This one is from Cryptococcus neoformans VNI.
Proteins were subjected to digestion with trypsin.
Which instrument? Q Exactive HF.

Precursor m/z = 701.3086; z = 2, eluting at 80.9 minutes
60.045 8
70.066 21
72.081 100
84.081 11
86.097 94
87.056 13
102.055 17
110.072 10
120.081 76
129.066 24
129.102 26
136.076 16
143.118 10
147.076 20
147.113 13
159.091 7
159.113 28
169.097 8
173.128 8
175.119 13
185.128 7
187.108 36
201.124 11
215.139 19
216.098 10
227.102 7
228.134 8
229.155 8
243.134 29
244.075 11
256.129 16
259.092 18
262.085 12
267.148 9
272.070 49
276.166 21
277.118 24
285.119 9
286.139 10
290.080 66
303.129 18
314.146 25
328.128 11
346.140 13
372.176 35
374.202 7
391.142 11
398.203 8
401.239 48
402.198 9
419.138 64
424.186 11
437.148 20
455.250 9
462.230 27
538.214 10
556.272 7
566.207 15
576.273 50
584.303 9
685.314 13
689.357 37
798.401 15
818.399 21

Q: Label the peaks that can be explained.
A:
| m/z | ion |
|---|---|
| 86.097 | imm. L/I |
| 87.056 | imm. N |
| 102.055 | a1 |
| 120.081 | imm. F |
| 175.119 | y1 |
| 215.139 | int. EL-CO |
| 228.134 | int. LN |
| 243.134 | int. EL |
| 262.085 | a2 |
| 272.070 | b2-H2O |
| 276.166 | y2 |
| 277.118 | int. FE |
| 290.080 | b2 |
| 419.138 | b3-H2O |
| 424.186 | int. FFE |
| 437.148 | b3 |
| 462.230 | y4 |
| 566.207 | b4-H2O |
| 576.273 | y5 |
| 689.357 | y6 |
| 818.399 | y7 |

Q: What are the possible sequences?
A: EC(+57.02)FFELNGETR (99%)